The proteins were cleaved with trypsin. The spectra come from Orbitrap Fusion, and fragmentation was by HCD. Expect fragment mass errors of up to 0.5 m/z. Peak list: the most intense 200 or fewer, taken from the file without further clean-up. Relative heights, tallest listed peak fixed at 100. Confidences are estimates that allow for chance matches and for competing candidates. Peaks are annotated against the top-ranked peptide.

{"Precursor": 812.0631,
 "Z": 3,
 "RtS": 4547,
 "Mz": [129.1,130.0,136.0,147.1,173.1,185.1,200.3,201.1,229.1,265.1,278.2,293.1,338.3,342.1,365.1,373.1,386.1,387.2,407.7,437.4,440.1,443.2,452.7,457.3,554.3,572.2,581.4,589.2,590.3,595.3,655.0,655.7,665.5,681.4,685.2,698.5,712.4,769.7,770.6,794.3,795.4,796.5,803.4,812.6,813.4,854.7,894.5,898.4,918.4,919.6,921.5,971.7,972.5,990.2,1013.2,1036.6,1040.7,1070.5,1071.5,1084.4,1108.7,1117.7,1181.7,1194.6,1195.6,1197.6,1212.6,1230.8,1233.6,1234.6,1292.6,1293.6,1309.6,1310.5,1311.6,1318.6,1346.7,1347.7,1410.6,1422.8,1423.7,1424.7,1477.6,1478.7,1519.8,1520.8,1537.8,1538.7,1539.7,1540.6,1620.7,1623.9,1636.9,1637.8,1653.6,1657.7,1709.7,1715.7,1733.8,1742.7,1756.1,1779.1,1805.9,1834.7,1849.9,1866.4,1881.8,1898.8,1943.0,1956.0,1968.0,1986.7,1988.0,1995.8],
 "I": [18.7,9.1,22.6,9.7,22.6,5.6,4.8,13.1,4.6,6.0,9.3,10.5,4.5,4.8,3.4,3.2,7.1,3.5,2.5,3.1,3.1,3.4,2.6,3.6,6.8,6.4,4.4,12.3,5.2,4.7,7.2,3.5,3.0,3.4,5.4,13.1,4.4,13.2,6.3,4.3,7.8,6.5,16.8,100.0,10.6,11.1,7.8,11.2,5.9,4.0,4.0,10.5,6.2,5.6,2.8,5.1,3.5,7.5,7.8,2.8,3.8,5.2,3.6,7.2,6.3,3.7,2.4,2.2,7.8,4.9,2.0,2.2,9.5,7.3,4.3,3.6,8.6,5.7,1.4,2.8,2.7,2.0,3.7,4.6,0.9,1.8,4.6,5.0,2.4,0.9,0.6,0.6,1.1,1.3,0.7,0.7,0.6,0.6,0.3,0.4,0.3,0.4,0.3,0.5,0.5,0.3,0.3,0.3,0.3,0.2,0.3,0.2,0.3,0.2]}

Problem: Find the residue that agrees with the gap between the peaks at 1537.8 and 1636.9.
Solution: The residue mass of valine (V) is 99.1, which matches the gap of 99.1.

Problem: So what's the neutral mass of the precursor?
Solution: 2433.167 Da [(m/z − 1.00728) × 3].

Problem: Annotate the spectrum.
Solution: 136.0 imm. Y, 173.1 a2, 201.1 b2, 338.3 y2, 437.4 y11+++, 554.3 b10-H2O++, 589.2 y10-NH3++ or y10-H2O++, 595.3 y4, 769.7 y13++, 795.4 y6, 854.7 y15++, 894.5 y7, 898.4 y16++, 971.7 y17++, 1108.7 y19-H2O++, 1117.7 y19++, 1194.6 y10, 1195.6 y10 M+1, 1292.6 y11-NH3, 1309.6 y11, 1310.5 y11 M+1, 1422.8 y12, 1423.7 y12 M+1, 1519.8 y13-H2O, 1520.8 y13-NH3, 1537.8 y13, 1538.7 y13 M+1, 1636.9 y14, 1637.8 y14 M+1, 1709.7 b16-NH3

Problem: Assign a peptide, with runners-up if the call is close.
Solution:
- SIYEFSAVDIDGNEVSLEKYR, almost certain

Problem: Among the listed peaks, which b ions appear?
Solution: b2.

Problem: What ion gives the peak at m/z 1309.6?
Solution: m/z 1309.6 is labelled y11, which refers to the last 11 residues (DGNEVSLEKYR), charge 1+.